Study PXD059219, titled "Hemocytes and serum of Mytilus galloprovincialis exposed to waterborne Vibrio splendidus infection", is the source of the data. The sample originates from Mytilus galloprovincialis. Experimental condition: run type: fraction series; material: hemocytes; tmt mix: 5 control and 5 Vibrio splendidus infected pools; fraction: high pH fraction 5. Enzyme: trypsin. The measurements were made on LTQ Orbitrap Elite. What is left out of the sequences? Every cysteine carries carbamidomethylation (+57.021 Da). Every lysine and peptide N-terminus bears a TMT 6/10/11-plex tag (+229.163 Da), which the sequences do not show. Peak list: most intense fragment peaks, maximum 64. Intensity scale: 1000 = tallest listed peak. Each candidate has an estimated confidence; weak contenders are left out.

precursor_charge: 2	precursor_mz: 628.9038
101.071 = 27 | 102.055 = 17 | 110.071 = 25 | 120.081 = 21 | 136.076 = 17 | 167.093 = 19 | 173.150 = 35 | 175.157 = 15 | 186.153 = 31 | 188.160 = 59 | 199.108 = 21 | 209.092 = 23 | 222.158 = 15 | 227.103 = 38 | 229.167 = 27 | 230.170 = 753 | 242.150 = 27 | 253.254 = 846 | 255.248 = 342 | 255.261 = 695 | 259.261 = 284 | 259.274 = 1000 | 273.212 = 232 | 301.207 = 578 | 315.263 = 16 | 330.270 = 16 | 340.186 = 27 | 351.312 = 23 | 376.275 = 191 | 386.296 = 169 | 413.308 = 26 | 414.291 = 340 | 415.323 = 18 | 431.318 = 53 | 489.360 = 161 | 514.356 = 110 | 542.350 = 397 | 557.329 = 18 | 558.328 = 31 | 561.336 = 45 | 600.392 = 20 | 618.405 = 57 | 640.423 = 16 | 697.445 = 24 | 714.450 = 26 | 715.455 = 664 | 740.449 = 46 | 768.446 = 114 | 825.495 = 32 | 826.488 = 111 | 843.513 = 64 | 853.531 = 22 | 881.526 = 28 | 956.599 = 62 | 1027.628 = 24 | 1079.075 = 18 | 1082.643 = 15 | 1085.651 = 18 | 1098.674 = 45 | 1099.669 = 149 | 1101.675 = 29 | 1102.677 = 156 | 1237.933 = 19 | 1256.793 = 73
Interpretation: AIQPELK
ID confidence: confident, 99%
Modifications: only the fixed ones
Calculated monoisotopic mass: 1255.7906 Da
Precursor mass error: +2.0 ppm
Matched intensity: 50%
Backbone bonds with an ion: 6 of 6
What each peak is: y1 at 376.275; y2 at 489.360; y3 at 618.405; y4 at 715.455; y5 at 843.513; y6 at 956.599; b1 at 301.207; b2 at 414.291; b3 at 542.350; b5 at 768.446; b6 at 881.526; y3-H2O at 600.392; y4-H2O at 697.445; y5-H2O at 825.495; y5-NH3 at 826.488; a1 at 273.212; a2 at 386.296; a3 at 514.356; a5 at 740.449; a6 at 853.531; p at 1256.793; PEL internal at 340.186; Imm-Q at 101.071; Imm-E at 102.055; cleaved tag at 230.170